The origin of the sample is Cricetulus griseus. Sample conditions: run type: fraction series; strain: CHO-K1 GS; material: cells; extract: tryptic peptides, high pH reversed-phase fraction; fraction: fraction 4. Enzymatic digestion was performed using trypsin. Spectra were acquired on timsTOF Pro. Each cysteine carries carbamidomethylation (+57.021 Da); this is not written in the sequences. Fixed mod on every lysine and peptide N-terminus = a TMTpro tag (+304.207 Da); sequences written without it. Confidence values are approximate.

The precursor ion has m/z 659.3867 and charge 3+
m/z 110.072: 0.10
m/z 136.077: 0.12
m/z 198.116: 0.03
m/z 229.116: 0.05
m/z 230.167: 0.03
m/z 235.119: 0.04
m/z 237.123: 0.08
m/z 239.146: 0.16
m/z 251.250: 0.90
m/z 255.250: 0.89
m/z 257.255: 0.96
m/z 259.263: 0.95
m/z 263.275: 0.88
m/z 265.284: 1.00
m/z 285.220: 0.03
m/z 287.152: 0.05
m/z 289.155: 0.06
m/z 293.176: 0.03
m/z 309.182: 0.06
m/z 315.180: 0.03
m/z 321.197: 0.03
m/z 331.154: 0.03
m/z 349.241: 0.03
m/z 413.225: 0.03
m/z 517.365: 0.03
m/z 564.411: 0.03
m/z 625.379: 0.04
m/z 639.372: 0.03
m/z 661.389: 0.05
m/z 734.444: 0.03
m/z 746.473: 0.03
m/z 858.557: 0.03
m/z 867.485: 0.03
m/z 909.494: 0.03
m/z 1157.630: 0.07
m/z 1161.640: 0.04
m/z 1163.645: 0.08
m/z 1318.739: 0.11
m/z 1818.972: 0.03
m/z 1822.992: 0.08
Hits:
1. LVVELPHCVSSK 90%
Modifications: only the fixed ones | Formula: C76[13C]14H152N18[15N]4O24S | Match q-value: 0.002 | Neutral mass: 1975.138 Da | Order taken from the database: L1-V2, V3-L5, P6-V9, S10-K12
Interpreted peaks:
m/z 110.072: 0.10 = imm(H)
m/z 136.077: 0.12 = ?
m/z 198.116: 0.03 = ?
m/z 229.116: 0.05 = ?
m/z 230.167: 0.03 = ?
m/z 235.119: 0.04 = ?
m/z 237.123: 0.08 = ?
m/z 239.146: 0.16 = ?
m/z 251.250: 0.90 = ?
m/z 255.250: 0.89 = ?
m/z 257.255: 0.96 = ?
m/z 259.263: 0.95 = ?
m/z 263.275: 0.88 = ?
m/z 265.284: 1.00 = ?
m/z 285.220: 0.03 = ?
m/z 287.152: 0.05 = ?
m/z 289.155: 0.06 = ?
m/z 293.176: 0.03 = ?
m/z 309.182: 0.06 = ?
m/z 315.180: 0.03 = ?
m/z 321.197: 0.03 = ?
m/z 331.154: 0.03 = ?
m/z 349.241: 0.03 = ?
m/z 413.225: 0.03 = ?
m/z 517.365: 0.03 = b2
m/z 564.411: 0.03 = ?
m/z 625.379: 0.04 = y3
m/z 639.372: 0.03 = ?
m/z 661.389: 0.05 = ?
m/z 734.444: 0.03 = ?
m/z 746.473: 0.03 = ?
m/z 858.557: 0.03 = b5
m/z 867.485: 0.03 = ?
m/z 909.494: 0.03 = ?
m/z 1157.630: 0.07 = ?
m/z 1161.640: 0.04 = ?
m/z 1163.645: 0.08 = ?
m/z 1318.739: 0.11 = ?
m/z 1818.972: 0.03 = ?
m/z 1822.992: 0.08 = ?